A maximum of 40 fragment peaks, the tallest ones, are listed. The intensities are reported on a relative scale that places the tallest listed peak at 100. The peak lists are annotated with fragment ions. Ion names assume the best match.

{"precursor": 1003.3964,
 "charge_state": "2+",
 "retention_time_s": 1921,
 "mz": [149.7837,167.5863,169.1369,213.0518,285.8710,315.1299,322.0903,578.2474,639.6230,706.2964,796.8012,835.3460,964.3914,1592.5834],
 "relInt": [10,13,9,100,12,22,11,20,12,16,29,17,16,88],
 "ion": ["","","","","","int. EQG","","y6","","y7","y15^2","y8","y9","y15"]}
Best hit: VGADAPADDDDEEQGDSGSR
Confidence: low
Precursor neutral mass: 2004.778 Da

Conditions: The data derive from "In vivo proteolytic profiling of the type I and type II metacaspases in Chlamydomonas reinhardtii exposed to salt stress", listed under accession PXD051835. The sample analysed here came from Chlamydomonas reinhardtii. The study maps in vivo protease substrates of the two metacaspases (type I and type II) of the green alga Chlamydomonas reinhardtii under standard conditions and salt stress. Wild type and each metacaspase mutant were differentially labelled at protein N-termini, mixed 1:1, and N-terminal peptides enriched, giving four mixed samples (two mutants by two conditions). Proteolysis: trypsin. The measurements were made on Q Exactive HF.